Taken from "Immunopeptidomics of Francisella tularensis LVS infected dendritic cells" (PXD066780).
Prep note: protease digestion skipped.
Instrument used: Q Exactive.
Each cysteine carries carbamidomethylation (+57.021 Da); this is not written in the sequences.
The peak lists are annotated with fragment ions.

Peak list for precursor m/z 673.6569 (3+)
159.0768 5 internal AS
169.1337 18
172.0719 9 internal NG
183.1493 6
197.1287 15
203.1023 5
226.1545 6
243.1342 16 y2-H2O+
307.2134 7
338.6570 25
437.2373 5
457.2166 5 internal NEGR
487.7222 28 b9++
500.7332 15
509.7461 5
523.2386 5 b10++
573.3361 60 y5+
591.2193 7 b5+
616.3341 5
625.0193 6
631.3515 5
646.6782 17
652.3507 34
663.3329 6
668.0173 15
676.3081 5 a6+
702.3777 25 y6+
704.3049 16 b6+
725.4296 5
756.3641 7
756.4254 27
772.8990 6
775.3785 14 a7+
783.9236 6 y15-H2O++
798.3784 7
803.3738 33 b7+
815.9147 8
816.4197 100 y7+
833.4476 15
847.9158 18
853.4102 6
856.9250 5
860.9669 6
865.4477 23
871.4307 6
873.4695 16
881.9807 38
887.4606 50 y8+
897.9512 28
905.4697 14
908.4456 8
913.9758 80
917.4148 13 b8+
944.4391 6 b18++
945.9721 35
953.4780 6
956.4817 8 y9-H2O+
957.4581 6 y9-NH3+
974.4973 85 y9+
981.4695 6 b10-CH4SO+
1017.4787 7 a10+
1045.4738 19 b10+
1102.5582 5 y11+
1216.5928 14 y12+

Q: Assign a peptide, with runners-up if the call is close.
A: DGDM(+15.99)RLVNGASANEGRVEI
ID confidence: 0.99
Other candidates: none in contention